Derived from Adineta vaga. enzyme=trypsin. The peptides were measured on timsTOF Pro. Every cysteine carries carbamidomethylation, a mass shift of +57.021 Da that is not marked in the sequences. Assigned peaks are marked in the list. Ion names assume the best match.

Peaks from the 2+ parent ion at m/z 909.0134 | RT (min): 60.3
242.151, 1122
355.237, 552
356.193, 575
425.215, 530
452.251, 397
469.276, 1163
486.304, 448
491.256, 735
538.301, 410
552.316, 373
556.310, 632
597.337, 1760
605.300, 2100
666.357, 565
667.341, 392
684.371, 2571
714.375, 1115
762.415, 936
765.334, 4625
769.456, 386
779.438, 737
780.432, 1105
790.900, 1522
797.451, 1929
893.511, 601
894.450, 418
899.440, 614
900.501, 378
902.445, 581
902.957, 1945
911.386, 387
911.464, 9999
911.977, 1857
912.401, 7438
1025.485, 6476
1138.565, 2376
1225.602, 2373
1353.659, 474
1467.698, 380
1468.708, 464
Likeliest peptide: none found